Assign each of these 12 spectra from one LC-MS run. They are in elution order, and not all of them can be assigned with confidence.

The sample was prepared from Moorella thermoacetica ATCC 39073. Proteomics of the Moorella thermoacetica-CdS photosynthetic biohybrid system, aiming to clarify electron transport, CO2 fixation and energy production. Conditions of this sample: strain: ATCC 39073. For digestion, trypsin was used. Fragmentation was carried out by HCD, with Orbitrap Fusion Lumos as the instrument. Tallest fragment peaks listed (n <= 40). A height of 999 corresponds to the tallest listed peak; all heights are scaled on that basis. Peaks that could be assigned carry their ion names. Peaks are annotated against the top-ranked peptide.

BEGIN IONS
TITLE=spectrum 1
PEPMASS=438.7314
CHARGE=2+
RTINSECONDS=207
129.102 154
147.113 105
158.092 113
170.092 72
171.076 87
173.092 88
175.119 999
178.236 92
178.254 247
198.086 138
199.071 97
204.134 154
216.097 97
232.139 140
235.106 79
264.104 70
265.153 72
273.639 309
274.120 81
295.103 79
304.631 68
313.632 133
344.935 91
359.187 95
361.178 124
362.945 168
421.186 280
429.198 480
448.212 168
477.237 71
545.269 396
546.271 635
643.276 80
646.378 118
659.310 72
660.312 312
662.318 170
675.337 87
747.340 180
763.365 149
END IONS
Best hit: unidentified

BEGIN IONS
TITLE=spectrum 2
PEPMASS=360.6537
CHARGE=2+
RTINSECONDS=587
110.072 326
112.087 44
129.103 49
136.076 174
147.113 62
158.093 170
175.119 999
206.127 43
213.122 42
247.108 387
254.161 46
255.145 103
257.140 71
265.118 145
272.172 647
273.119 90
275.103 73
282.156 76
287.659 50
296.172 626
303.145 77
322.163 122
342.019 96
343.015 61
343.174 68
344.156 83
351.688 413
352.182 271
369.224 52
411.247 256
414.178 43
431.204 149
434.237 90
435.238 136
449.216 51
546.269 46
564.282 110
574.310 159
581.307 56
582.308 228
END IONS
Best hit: no reliable match

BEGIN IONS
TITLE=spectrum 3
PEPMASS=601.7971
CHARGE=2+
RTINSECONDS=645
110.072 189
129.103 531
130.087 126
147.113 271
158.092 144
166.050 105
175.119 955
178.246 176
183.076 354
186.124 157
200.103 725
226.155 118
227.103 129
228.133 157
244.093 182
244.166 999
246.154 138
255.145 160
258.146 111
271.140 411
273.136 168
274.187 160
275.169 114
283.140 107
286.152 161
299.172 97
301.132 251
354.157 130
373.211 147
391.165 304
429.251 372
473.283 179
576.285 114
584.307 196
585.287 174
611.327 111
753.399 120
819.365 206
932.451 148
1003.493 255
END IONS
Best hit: unknown

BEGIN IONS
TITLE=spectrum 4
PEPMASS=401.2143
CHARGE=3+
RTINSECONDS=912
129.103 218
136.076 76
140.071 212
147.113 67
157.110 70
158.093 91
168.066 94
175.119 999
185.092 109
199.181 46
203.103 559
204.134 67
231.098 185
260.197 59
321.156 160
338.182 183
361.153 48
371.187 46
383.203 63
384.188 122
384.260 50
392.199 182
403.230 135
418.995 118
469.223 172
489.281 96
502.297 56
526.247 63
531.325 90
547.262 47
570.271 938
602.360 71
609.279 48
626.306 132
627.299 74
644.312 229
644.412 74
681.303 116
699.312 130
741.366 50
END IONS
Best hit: none found

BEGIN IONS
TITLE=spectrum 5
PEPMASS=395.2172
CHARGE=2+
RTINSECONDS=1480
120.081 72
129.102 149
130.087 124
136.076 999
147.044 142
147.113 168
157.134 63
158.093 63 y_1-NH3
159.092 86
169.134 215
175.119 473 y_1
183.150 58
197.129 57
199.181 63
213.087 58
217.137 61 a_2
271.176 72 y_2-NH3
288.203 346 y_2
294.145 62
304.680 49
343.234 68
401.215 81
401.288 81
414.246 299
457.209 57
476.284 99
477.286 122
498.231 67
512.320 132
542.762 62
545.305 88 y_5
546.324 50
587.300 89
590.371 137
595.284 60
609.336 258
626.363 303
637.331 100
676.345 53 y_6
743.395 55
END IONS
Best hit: LMEGAIR
Certainty: 85%
Elemental formula: C33H60N10O10S; Mass error: -2.0 ppm

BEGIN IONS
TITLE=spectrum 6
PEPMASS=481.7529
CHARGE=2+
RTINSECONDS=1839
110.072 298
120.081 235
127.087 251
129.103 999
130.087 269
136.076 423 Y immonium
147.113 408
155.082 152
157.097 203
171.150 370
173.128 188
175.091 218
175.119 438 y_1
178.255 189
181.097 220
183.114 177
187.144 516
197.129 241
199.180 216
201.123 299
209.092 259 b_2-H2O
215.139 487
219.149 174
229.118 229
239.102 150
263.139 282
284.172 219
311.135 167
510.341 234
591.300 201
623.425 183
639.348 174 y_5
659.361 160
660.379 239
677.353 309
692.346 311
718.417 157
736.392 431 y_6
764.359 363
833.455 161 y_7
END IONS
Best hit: EPPSYLTR
Certainty: 80%

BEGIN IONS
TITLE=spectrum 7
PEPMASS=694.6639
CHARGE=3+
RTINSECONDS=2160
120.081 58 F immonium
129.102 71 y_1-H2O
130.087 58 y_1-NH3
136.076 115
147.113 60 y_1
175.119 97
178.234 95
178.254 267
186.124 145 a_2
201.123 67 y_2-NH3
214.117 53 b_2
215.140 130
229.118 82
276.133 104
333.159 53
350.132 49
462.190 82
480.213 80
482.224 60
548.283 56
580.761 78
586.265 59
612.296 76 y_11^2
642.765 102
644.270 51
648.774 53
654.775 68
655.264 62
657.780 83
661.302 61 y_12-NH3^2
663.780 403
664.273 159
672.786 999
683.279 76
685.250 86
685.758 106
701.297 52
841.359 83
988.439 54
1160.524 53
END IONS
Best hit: NVLC[+57.0215]LSGDHQSFGNHPTAK
Certainty: 60%

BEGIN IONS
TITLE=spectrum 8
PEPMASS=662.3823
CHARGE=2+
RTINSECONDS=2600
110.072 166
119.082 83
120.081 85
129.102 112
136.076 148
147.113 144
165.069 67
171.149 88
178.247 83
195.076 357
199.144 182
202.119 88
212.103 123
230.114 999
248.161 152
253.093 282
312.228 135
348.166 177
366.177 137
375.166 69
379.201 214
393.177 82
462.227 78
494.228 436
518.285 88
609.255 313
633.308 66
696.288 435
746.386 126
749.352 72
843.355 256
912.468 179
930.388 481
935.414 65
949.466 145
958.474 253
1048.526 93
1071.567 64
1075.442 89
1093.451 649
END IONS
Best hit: no peptide assigned
A peptide near this m/z would explain some peaks: TQYSFSDDMTK, charge 2, m/z 661.78; its peaks: y_1 147.11, b_2 230.11, y_2 248.16, y_3 379.20, b_3 393.18, y_4 494.23, y_5 609.26, y_6 696.29, y_7 843.36, y_8 930.39, y_9 1093.45

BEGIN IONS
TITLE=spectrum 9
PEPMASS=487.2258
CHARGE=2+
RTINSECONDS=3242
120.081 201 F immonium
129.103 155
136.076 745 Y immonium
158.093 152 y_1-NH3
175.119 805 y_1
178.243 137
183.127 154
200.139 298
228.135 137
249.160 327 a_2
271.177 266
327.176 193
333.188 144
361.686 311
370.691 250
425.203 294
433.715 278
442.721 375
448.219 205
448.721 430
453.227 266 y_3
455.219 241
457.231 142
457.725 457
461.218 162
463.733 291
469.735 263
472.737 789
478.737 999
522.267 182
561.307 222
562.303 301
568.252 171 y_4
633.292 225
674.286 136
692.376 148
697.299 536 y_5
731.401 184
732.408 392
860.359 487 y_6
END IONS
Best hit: IYEDFMR
Certainty: 95%
Elemental formula: C44H64N10O13S; Mass error: -0.5 ppm

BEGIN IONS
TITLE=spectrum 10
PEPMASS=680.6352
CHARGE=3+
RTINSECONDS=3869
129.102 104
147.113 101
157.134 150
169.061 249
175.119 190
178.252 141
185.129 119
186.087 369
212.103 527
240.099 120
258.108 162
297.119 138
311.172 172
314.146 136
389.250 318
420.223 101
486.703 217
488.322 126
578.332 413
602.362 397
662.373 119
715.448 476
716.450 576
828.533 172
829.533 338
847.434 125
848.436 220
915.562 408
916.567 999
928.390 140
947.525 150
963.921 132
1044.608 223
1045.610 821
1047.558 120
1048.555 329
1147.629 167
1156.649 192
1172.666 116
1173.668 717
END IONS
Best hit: not identified
A peptide near this m/z would explain some peaks: GQQESLLNVTIR, charge 2, m/z 679.37; its peaks: y_1 175.12, b_2 186.09, b_3 314.15, y_3 389.25, y_4 488.32, y_5 602.36, y_6 715.45, y_7 828.53, y_8 915.56, y_9 1044.61, y_10 1172.67

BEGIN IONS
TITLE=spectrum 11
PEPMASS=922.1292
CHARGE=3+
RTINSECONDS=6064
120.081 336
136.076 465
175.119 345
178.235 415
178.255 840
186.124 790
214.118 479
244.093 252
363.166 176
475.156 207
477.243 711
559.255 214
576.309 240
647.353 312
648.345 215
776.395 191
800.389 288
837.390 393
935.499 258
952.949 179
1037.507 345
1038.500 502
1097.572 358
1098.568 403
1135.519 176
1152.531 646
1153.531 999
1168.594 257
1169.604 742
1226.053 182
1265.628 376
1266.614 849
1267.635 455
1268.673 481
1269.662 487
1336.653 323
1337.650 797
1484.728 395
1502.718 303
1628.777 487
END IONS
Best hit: no reliable match

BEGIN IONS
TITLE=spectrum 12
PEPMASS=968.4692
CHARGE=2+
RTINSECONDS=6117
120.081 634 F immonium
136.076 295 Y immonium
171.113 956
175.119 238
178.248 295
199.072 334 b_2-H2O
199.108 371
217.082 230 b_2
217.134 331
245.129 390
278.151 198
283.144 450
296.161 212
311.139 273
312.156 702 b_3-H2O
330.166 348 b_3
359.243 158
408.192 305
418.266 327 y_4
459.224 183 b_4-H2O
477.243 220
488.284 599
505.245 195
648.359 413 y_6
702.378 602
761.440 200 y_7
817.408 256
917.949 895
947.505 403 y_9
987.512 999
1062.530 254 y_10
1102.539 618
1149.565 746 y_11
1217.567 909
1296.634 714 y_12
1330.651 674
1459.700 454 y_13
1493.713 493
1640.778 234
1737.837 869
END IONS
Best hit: ESLFYFSDGEITESALK
Certainty: 99%
Elemental formula: C88H130N18O31; Mass error: +4.6 ppm
Another precursor seems to contribute: TPPFYIDDGIDVDEALR, charge 2, m/z 968.47; its peaks: y_1 175.12, b_2 199.11, b_3 296.16, y_3 359.24, y_4 488.28, y_6 702.38, y_7 817.41, y_9 987.51, y_10 1102.54, y_11 1217.57, y_12 1330.65, y_13 1493.71, y_14 1640.78, y_15 1737.84